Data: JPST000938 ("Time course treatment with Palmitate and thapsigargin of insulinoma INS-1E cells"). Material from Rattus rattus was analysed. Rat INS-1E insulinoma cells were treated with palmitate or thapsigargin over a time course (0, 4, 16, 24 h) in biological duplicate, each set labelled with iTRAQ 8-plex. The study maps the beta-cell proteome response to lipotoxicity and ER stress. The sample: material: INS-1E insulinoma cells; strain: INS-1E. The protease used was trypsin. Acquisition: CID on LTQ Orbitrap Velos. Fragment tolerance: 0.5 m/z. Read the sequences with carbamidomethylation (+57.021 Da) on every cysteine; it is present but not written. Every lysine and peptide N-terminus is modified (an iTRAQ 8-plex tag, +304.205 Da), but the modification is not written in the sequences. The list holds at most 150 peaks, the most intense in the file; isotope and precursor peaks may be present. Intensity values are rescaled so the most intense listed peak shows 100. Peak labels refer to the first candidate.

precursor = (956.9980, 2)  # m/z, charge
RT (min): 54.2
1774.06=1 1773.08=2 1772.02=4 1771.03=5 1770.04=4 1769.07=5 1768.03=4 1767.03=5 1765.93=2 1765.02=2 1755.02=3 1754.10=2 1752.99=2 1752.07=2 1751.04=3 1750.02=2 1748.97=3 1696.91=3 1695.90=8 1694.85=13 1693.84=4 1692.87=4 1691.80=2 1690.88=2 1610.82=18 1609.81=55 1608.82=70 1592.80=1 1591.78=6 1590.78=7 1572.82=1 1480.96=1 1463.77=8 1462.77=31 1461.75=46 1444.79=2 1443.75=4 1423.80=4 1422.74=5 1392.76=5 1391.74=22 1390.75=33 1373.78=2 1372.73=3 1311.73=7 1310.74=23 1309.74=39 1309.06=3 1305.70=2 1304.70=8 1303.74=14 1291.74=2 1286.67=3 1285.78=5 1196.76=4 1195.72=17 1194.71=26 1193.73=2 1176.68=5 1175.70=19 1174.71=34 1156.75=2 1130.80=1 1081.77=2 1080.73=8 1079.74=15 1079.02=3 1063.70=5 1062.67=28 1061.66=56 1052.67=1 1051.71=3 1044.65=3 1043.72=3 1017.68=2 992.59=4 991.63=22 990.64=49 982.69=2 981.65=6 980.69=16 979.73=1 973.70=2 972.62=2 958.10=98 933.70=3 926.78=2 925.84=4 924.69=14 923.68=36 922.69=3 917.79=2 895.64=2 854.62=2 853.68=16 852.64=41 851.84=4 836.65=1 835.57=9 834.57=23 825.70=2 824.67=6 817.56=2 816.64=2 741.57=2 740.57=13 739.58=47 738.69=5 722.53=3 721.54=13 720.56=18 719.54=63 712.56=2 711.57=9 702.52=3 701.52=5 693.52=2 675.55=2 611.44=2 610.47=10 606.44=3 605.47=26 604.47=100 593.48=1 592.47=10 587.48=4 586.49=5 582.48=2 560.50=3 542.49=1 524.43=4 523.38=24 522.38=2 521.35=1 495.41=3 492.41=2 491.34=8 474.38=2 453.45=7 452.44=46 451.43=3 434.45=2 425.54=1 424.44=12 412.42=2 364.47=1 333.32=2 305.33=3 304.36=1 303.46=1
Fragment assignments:
333.32  y3
491.34  y5
604.47  y6
719.54  y7
933.70  y9
990.64  y10
1061.66  y11
1174.71  y12
1303.74  y13
1390.75  y14
1461.75  y15
452.44  b1
523.38  b2
610.47  b3
739.58  b4
852.64  b5
923.68  b6
980.69  b7
1079.74  b8
1194.71  b9
1309.74  b10
1422.74  b11
586.49  y6-H2O
701.52  y7-H2O
817.56  y8-NH3
1043.72  y11-H2O
1044.65  y11-NH3
1156.75  y12-H2O
1285.78  y13-H2O
1372.73  y14-H2O
1443.75  y15-H2O
592.47  b3-H2O
1291.74  b10-H2O
424.44  a1
495.41  a2
711.57  a4
824.67  a5
895.64  a6
1051.71  a8
834.57  b5-H2O or y8
453.45  b1 M+1
492.41  y5 M+1
524.43  b2 M+1
593.48  b3-H2O M+1
605.47  y6 M+1
611.44  b3 M+1
720.56  y7 M+1
740.57  b4 M+1
853.68  b5 M+1
924.69  b6 M+1
981.65  b7 M+1
991.63  y10 M+1
1062.67  y11 M+1
1080.73  b8 M+1
1175.70  y12 M+1
1195.72  b9 M+1
1304.70  y13 M+1
1310.74  b10 M+1
1391.74  y14 M+1
1423.80  b11 M+1
1462.77  y15 M+1
Candidate peptides:
1) FASEIAGVDDLGTTGR (prob. 0.99)
Modified residues: only the fixed ones; Elemental formula: C75[13C]7H133N22[15N]O29; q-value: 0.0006; Order not shown by the fragments: G12-T13, T14-R16